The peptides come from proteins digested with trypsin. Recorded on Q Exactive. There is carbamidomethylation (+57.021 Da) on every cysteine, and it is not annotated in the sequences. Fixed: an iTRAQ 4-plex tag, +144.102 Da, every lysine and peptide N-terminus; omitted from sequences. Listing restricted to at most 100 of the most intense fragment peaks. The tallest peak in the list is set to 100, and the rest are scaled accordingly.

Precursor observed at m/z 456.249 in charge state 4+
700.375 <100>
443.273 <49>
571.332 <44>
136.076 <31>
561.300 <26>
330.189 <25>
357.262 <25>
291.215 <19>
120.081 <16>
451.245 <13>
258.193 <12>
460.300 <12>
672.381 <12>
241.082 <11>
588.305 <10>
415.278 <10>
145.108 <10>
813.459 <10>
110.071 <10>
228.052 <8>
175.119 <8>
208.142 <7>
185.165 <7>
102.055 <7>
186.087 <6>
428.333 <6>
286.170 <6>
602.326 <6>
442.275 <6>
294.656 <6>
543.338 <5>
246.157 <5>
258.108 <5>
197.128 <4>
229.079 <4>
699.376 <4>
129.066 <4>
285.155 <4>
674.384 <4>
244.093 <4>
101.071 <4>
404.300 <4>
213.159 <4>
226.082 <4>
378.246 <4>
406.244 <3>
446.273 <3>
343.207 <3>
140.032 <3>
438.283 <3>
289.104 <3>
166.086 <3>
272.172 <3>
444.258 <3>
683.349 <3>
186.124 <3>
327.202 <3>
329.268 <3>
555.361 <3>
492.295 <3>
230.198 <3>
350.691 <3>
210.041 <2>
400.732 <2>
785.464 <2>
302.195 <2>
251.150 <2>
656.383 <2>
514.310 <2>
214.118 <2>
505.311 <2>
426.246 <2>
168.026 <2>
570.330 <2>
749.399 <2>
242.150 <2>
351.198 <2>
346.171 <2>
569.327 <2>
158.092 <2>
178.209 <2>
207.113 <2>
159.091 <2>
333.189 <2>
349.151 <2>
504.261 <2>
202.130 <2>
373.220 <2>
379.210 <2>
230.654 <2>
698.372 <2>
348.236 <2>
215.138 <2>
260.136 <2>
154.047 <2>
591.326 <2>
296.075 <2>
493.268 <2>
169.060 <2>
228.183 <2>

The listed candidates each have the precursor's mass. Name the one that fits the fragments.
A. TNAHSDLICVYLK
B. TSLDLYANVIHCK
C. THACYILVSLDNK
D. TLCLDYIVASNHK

B, namely TSLDLYANVIHCK.

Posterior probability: 0.99
Marked peaks:
291.215,y1
451.245,y2
588.305,y3
294.656,y3++
351.198,y4++
400.732,y5++
493.268,y7++
246.157,b1
333.189,b2
446.273,b3
561.300,b4
674.384,b5
110.071,imm H
136.076,imm Y
145.108,intact tag